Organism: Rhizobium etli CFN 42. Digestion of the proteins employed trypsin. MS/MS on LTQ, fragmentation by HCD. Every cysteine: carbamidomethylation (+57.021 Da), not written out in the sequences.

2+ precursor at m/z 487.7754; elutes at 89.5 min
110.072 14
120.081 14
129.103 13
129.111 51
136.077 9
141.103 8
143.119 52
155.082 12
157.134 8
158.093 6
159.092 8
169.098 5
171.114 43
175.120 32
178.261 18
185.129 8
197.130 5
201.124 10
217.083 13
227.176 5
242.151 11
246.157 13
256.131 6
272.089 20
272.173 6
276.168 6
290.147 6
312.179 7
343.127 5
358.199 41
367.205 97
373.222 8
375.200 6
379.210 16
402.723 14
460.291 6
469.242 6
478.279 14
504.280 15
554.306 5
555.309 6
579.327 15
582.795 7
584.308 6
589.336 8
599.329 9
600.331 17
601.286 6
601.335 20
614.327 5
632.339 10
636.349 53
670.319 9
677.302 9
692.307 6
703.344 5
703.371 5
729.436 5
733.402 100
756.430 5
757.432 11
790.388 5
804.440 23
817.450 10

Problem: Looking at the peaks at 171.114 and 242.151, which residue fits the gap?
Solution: Taking the difference yields 71.037, in agreement with alanine (A), residue mass 71.037.

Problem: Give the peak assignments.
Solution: 175.120 [y1]; 379.210 [y3]; 478.279 [y4]; 579.327 [y5]; 636.349 [y6]; 733.402 [y7]; 367.205 [y7++]; 804.440 [y8]; 402.723 [y8++]; 171.114 [b2]; 242.151 [b3]; 158.093 [y1-NH3]; 358.199 [y7-H2O++]; 143.119 [a2]; 141.103 [int. AP-CO]; 155.082 [int. PG]; 157.134 [int. IA-CO]; 169.098 [int. AP]; 185.129 [int. IA]; 201.124 [int. TV]; 256.131 [int. PGT]; 120.081 [imm. F]

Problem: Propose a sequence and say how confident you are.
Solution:
  GIAPGTVFGR (prob. 99%)

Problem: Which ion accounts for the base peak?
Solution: m/z 733.402 is y7: the last 7 residues (PGTVFGR), charge 1+.